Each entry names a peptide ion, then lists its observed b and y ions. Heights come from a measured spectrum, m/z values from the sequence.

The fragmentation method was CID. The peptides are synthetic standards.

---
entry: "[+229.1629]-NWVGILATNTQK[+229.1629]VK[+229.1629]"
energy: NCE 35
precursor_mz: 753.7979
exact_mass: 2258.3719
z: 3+
Mz: [1730.094, 1631.026, 1574.004, 1460.920, 1427.784, 1347.836, 1299.726, 1276.799, 1198.678, 1175.751, 1084.635, 1061.708, 983.588, 960.661, 958.590, 942.559, 912.550, 893.025, 865.551, 832.602, 816.016, 799.466, 787.506, 730.964, 686.382, 674.422, 638.903, 629.361, 588.379, 531.358, 530.292, 480.834, 475.344, 416.805, 376.276, 344.213]
h: [2, 5, 5, 8, 5, 17, 2, 17, 6, 18, 11, 18, 29, 20, 64, 79, 45, 85, 98, 35, 100, 68, 23, 52, 58, 61, 47, 74, 15, 38, 73, 11, 39, 8, 64, 48]
annotation: ["y12", "y11", "y10", "y9", "b11", "y8", "b10", "y7", "b9", "y6", "b8", "y5", "b7", "y4", "y13^2", "b13^2", "b6", "b12^2", "y12^2", "y3", "y11^2", "b5", "y10^2", "y9^2", "b4", "y8^2", "y7^2", "b3", "y6^2", "y5^2", "b2", "y4^2", "y2", "y3^2", "y1", "b1"]

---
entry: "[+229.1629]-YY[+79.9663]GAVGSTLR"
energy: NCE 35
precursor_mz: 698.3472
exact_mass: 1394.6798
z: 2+
Mz: [1221.575, 1108.491, 1007.444, 1003.461, 920.412, 863.390, 764.322, 760.431, 703.410, 693.285, 636.263, 632.373, 533.304, 476.283, 393.234, 389.251, 288.203]
h: [17, 3, 6, 31, 58, 100, 52, 23, 3, 2, 25, 25, 70, 20, 23, 15, 14]
annotation: ["b9", "b8", "b7", "y9", "b6", "b5", "b4", "y8", "y7", "b3", "b2", "y6", "y5", "y4", "b1", "y3", "y2"]

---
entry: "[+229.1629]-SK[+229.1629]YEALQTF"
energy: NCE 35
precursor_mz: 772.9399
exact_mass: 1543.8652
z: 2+
Mz: [1278.746, 1150.687, 1037.603, 966.566, 837.523, 690.400, 674.460, 639.877, 575.847, 519.305, 483.787, 267.134]
h: [5, 19, 10, 7, 2, 49, 3, 100, 31, 24, 23, 1]
annotation: ["b7", "b6", "b5", "b4", "b3", "b8^2", "b2", "b7^2", "b6^2", "b5^2", "b4^2", "y2"]

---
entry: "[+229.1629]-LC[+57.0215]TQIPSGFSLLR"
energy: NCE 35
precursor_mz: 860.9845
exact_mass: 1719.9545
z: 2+
Mz: [1546.850, 1433.766, 1378.715, 1320.682, 1233.650, 1218.684, 1117.636, 1086.582, 1029.560, 989.578, 876.494, 845.475, 779.441, 732.391, 692.409, 689.861, 635.388, 604.333, 503.285, 488.319, 401.287, 390.224, 343.254]
h: [10, 4, 33, 4, 6, 20, 14, 4, 4, 25, 100, 82, 5, 72, 4, 2, 2, 10, 13, 2, 1, 1, 15]
annotation: ["b12", "b11", "y12", "b10", "b9", "y11", "y10", "b8", "b7", "y9", "y8", "b5", "y7", "b4", "y6", "y12^2", "y5", "b3", "b2", "y4", "y3", "y7^2", "b1"]

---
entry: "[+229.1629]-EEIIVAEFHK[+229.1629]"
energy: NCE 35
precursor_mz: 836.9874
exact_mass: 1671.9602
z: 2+
Mz: [1314.762, 1297.699, 1185.719, 1160.640, 1072.635, 1013.572, 959.551, 884.529, 860.483, 813.492, 789.446, 714.424, 660.403, 657.885, 649.353, 601.339, 593.363, 513.335, 488.255, 480.279, 430.745, 376.276, 359.213]
h: [25, 55, 27, 30, 50, 58, 69, 39, 76, 100, 39, 96, 68, 6, 2, 74, 3, 42, 77, 1, 5, 75, 25]
annotation: ["y9", "b9", "y8", "b8", "y7", "b7", "y6", "b6", "y5", "b5", "y4", "b4", "y3", "y9^2", "b9^2", "b3", "y8^2", "y2", "b2", "y6^2", "y5^2", "y1", "b1"]

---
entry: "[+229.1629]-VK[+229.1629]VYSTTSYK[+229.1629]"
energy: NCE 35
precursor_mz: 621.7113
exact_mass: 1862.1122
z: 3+
Mz: [1324.788, 1237.756, 1177.630, 1136.708, 1078.562, 1035.660, 948.628, 915.498, 828.466, 785.565, 767.948, 744.429, 727.419, 686.497, 662.897, 626.371, 589.319, 568.858, 539.339, 518.334, 474.818, 393.286, 376.276, 343.752, 329.239, 313.689, 188.642]
h: [1, 2, 6, 2, 18, 4, 5, 44, 28, 6, 54, 5, 43, 4, 26, 34, 4, 39, 41, 42, 100, 62, 31, 33, 10, 1, 2]
annotation: ["b8", "b7", "y8", "b6", "y7", "b5", "b4", "y6", "y5", "b3", "y9^2", "b9^2", "y4", "b2", "b8^2", "y3", "y8^2", "b6^2", "y2", "b5^2", "b4^2", "b3^2", "y1", "b2^2", "b1", "y3^2", "y1^2"]

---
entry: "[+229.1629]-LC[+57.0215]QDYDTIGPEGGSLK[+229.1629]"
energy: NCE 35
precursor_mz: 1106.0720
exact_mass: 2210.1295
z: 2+
Mz: [1868.890, 1835.868, 1722.784, 1708.859, 1635.752, 1580.801, 1578.731, 1521.709, 1465.774, 1392.667, 1302.710, 1295.614, 1238.592, 1187.683, 1125.508, 1086.636, 1024.461, 973.552, 916.530, 909.434, 819.477, 746.370, 690.435, 633.413, 631.344, 576.392, 503.285, 489.360, 376.276, 343.254]
h: [6, 9, 3, 2, 3, 7, 5, 19, 48, 1, 12, 25, 45, 88, 25, 15, 100, 98, 28, 13, 3, 59, 31, 5, 7, 5, 5, 6, 13, 3]
annotation: ["y15", "b15", "b14", "y14", "b13", "y13", "b12", "b11", "y12", "b10", "y11", "b9", "b8", "y10", "b7", "y9", "b6", "y8", "y7", "b5", "y6", "b4", "y5", "y4", "b3", "y3", "b2", "y2", "y1", "b1"]

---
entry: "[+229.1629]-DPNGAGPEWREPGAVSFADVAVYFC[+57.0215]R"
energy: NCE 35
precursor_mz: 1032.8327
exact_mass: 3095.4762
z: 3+
Mz: [1787.842, 1658.800, 1592.766, 1561.747, 1504.725, 1461.690, 1438.691, 1433.688, 1381.674, 1376.651, 1334.620, 1328.124, 1309.649, 1308.140, 1271.103, 1247.588, 1242.592, 1226.608, 1207.073, 1178.563, 1177.074, 1153.548, 1141.556, 1130.036, 1100.519, 1092.021, 1065.515, 1034.508, 998.989, 972.475, 967.468, 925.455, 914.455, 894.425, 881.939, 838.426, 832.405, 829.903, 815.387, 796.886, 781.377, 768.376, 744.350, 741.373, 719.849, 717.348, 684.351, 667.814, 655.328, 645.281, 624.298, 613.314, 556.293, 482.218, 442.250, 345.197]
h: [2, 11, 2, 1, 2, 4, 2, 5, 2, 100, 8, 2, 1, 2, 8, 6, 4, 8, 4, 5, 11, 3, 6, 2, 6, 54, 52, 1, 3, 4, 23, 5, 49, 1, 6, 2, 8, 1, 8, 3, 2, 1, 4, 6, 8, 1, 7, 1, 6, 4, 1, 4, 3, 1, 1, 14]
annotation: ["y16", "y15", "b13", "y14", "y13", "b25^2", "b11", "y12", "b24^2", "y25^2", "y11", "y24^2", "b10", "b23^2", "y23^2", "y10", "y22^2", "b22^2", "y21^2", "y20^2", "b21^2", "b9", "b20^2", "y19^2", "y9", "b19^2", "y18^2", "b18^2", "b17^2", "y17^2", "b8", "b16^2", "y7", "y16^2", "b15^2", "b7", "b14^2", "y15^2", "y6", "b13^2", "y14^2", "b12^2", "y5", "b6", "b11^2", "y12^2", "b5", "y11^2", "b10^2", "y4", "y10^2", "b4", "b3", "y3", "b2", "b1"]

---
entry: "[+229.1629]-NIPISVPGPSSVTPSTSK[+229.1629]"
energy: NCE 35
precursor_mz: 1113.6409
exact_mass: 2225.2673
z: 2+
Mz: [1769.985, 1559.848, 1478.842, 1472.816, 1377.794, 1373.747, 1278.725, 1276.695, 1219.673, 1035.588, 1007.609, 948.556, 885.496, 853.534, 849.488, 836.970, 754.466, 748.440, 736.912, 687.377, 667.434, 564.355, 554.350, 463.308, 457.297, 344.213]
h: [16, 7, 5, 5, 3, 100, 1, 3, 5, 3, 3, 2, 2, 38, 11, 7, 24, 22, 11, 5, 10, 1, 1, 1, 21, 7]
annotation: ["y16", "y14", "b13", "y13", "b12", "y12", "b11", "y11", "y10", "y8", "b8", "y7", "y16^2", "b6", "y6", "y15^2", "b5", "y5", "y13^2", "y12^2", "b4", "y3", "b3", "y2", "b2", "b1"]

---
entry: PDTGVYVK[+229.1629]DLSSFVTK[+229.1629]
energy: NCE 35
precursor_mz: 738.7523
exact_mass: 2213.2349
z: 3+
Mz: [1125.635, 1089.614, 1059.098, 1010.608, 1001.585, 951.061, 922.550, 919.991, 897.524, 873.016, 869.467, 819.932, 810.492, 791.484, 746.398, 723.460, 702.882, 659.366, 633.288, 602.824, 576.392, 563.321, 545.311, 505.808, 477.323, 470.225, 376.276, 371.156, 314.135]
h: [9, 3, 6, 18, 18, 12, 9, 27, 70, 100, 24, 27, 67, 36, 6, 45, 21, 39, 15, 42, 64, 3, 12, 9, 82, 12, 45, 3, 9]
annotation: ["y8", "b8", "y15^2", "y7", "y14^2", "y13^2", "y12^2", "b15^2", "y6", "y11^2", "b14^2", "b13^2", "y5", "y10^2", "b12^2", "y4", "b11^2", "b10^2", "b6", "b9^2", "y3", "y8^2", "b8^2", "y7^2", "y2", "b5", "y1", "b4", "b3"]

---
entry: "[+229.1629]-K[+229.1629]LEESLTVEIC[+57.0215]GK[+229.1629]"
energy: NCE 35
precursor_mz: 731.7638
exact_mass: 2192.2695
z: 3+
Mz: [1364.729, 1358.830, 1259.761, 1235.687, 1158.714, 1148.655, 1045.629, 1035.571, 958.597, 934.523, 909.508, 880.997, 835.455, 829.555, 803.932, 800.982, 747.390, 744.440, 706.412, 700.512, 682.868, 679.918, 630.384, 618.347, 593.328, 587.428, 579.860, 523.318, 479.802, 433.297, 415.281, 376.276, 353.710, 297.168]
h: [1, 3, 1, 4, 3, 1, 3, 4, 3, 15, 3, 19, 37, 4, 1, 57, 3, 100, 27, 13, 1, 33, 57, 13, 55, 3, 21, 7, 6, 19, 4, 48, 3, 1]
annotation: ["y10", "b8", "b7", "y9", "b6", "y8", "b5", "y7", "b4", "y6", "b12^2", "b11^2", "y5", "b3", "y12^2", "b10^2", "y11^2", "b9^2", "y4", "b2", "y10^2", "b8^2", "b7^2", "y9^2", "y3", "b1", "b6^2", "b5^2", "b4^2", "y2", "b3^2", "y1", "y4^2", "y3^2"]

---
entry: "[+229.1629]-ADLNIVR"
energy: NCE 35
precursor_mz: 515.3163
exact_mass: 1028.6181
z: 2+
Mz: [855.514, 756.445, 729.425, 643.361, 614.398, 529.318, 501.314, 416.234, 387.271, 365.216, 301.207, 274.187, 175.119]
h: [51, 57, 13, 40, 97, 5, 4, 100, 3, 1, 7, 3, 27]
annotation: ["b6", "b5", "y6", "b4", "y5", "b3", "y4", "b2", "y3", "y6^2", "b1", "y2", "y1"]

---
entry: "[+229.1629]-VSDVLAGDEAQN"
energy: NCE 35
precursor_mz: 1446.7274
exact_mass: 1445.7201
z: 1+
Mz: [1314.674, 1186.615, 1115.578, 986.536, 871.509, 817.369, 814.487, 743.450, 630.366, 531.298, 416.271]
h: [40, 34, 49, 100, 14, 1, 46, 49, 35, 52, 2]
annotation: ["b11", "b10", "b9", "b8", "b7", "y8", "b6", "b5", "b4", "b3", "b2"]